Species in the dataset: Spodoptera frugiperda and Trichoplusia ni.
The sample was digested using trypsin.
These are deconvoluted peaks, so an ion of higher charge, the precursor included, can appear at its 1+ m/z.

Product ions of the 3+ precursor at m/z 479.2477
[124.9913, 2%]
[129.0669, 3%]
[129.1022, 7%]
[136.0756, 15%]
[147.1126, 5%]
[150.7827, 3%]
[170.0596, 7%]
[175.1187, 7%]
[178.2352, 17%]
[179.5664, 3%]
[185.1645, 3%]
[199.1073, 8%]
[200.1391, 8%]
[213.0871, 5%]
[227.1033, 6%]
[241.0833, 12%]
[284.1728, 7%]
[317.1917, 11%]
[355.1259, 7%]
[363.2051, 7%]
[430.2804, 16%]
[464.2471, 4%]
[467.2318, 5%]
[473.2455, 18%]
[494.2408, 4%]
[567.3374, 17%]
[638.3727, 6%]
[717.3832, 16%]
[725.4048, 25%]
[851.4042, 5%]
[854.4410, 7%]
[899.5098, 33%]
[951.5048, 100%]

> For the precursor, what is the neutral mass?
M = (m/z − 1.00728) × 3 = 1434.721 Da.

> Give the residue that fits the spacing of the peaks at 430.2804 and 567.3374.
That is a gap of 137.0570, so it matches histidine (H) (residue mass 137.0589).

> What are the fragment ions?
175.1187 y1 +R | 317.1917 y3 +AA | 430.2804 y4 +L | 567.3374 y5 +H | 284.1728 y5²⁺ | 638.3727 y6 +A | 725.4048 y7 +S | 363.2051 y7²⁺ | 854.4410 y8 +E | 951.5048 y9 +P | 241.0833 b2-NH3 | 355.1259 b3-NH3 | 467.2318 b4-H2O | 851.4042 b8-H2O | 473.2455 prec-H2O³⁺ | 199.1073 PE-CO internal | 227.1033 PE internal

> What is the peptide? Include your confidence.
QENIPESAHLAAR
Conf.: 99%

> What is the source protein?
Spatacsin (LOC113505959, A0A7E5WUY5, Trichoplusia ni), residues 1374 to 1386.

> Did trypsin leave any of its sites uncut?
No missed sites.

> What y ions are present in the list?
y1, y3, y4, y5, y6, y7, y8 and y9.